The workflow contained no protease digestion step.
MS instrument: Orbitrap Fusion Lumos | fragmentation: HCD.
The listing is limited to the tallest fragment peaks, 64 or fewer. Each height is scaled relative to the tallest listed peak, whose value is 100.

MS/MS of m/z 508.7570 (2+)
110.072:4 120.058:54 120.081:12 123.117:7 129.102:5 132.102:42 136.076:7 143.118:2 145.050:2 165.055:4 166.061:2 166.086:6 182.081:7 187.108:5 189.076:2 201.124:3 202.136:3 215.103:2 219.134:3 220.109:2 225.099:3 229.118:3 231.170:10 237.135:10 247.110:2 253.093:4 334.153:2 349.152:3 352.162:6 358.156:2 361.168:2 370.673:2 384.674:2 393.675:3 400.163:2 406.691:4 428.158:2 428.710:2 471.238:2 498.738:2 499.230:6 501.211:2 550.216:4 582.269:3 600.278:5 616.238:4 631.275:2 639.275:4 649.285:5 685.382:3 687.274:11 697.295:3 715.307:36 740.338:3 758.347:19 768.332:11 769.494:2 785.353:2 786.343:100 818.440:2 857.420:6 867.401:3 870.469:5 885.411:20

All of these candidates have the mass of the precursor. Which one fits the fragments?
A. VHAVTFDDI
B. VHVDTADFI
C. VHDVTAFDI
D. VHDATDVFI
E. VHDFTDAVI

E, peptide VHDFTDAVI.

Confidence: 0.99
Peak labels: 110.072 (Imm-H), 120.081 (Imm-F), 132.102 (y1), 225.099 (internal HD-CO), 231.170 (y2), 237.135 (b2), 253.093 (internal HD), 334.153 (b3-H2O), 349.152 (b6-H2O^2+), 352.162 (b3), 358.156 (b6^2+), 384.674 (b7-H2O^2+), 393.675 (b7^2+), 400.163 (internal HDF), 471.238 (a4), 499.230 (b4), 501.211 (internal HDFT), 582.269 (b5-H2O), 600.278 (b5), 697.295 (b6-H2O), 715.307 (b6), 758.347 (a7), 768.332 (b7-H2O), 786.343 (b7), 857.420 (a8), 867.401 (b8-H2O), 885.411 (b8)